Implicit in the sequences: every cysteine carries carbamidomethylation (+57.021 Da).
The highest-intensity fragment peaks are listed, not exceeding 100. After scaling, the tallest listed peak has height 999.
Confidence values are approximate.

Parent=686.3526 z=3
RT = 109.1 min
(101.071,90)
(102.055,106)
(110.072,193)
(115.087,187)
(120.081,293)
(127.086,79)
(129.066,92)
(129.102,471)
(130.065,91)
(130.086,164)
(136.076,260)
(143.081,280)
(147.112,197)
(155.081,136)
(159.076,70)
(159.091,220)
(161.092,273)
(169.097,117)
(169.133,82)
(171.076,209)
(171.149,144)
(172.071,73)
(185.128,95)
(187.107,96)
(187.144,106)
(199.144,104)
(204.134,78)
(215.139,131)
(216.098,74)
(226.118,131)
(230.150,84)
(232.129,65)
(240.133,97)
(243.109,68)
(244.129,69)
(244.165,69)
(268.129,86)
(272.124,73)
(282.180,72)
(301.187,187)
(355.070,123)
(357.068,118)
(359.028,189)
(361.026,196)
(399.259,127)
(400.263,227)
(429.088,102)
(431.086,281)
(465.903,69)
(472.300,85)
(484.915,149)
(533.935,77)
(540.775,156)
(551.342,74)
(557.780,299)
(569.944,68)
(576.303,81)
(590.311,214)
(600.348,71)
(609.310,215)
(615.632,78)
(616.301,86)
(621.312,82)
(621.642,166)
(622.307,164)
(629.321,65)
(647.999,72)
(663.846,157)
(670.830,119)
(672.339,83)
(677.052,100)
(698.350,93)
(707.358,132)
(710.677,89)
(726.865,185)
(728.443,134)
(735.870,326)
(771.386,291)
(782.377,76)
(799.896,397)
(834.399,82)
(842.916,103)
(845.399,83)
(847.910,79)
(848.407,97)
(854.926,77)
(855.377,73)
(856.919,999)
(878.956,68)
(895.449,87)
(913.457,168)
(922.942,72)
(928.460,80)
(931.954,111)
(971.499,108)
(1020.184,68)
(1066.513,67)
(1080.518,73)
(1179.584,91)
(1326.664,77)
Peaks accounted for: y2 = 161.092; y3 = 232.129; b2 = 230.150; b4^2+ = 244.129; b7 = 782.377; b11^2+ = 540.775; b12^2+ = 590.311; b13 = 1326.664; b13^2+ = 663.846; b14^2+ = 707.358; b15^2+ = 735.870; b16^2+ = 771.386; b17^2+ = 799.896; b18^2+ = 856.919; b19^2+ = 913.457; y2-H2O = 143.081; b14-H2O^2+ = 698.350; b15-H2O^2+ = 726.865; b18-H2O^2+ = 847.910; b18-NH3^2+ = 848.407; internal SGA = 216.098; internal AGN = 243.109; immonium Q = 101.071; immonium E = 102.055; immonium H = 110.072; immonium F = 120.081
Call: TKEQASHLGGAVFSGAGNIAAA
Reliability: 0.99
Precursor error: +1.1 ppm
Bonds covered: 13 of 21
Protein match: Beta-synuclein (SNCB, Q16143)
Precursor neutral mass: 2056.036 Da
Residues the ladder does not order: T1-K2, E3-Q4, A5-H7, L8-A11

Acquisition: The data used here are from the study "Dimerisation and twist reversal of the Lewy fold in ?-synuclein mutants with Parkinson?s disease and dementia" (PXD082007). The sample was obtained from Homo sapiens. Conditions of this sample: material: brain; extract: sarkosyl-insoluble fraction; method: label-free LC-MS/MS, Q Exactive Plus. Protease: trypsin. Fragmentation was carried out by HCD.